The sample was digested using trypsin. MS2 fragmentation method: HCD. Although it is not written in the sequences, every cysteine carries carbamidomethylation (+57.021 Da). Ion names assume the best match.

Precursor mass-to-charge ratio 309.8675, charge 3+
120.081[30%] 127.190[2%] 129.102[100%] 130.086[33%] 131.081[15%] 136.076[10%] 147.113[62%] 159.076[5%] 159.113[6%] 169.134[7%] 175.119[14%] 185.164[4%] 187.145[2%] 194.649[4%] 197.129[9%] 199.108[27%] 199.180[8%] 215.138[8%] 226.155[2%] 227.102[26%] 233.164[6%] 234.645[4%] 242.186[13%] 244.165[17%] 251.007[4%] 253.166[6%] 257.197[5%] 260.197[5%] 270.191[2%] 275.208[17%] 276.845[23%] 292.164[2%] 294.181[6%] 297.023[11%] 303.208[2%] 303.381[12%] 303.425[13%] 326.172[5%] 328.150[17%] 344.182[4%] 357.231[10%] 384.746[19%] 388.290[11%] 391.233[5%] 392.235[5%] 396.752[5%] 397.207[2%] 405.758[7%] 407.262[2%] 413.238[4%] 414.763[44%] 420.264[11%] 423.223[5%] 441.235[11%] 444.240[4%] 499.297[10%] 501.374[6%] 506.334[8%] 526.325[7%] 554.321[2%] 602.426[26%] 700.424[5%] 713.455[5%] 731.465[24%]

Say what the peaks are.
129.102 → y1-H2O
130.086 → y1-NH3
147.113 → y1
169.134 → a2
194.649 → y3++
197.129 → b2
257.197 → y2-H2O
275.208 → y2
276.845 → y7+++
326.172 → b3
328.150 → PET internal
344.182 → ETL internal
357.231 → y6-H2O++
388.290 → y3
405.758 → y7-H2O++
414.763 → y7++
441.235 → PETL internal
501.374 → y4
554.321 → PETLL internal
602.426 → y5
713.455 → y6-H2O
731.465 → y6

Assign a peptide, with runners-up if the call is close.
VPETLLKK (prob. 99%)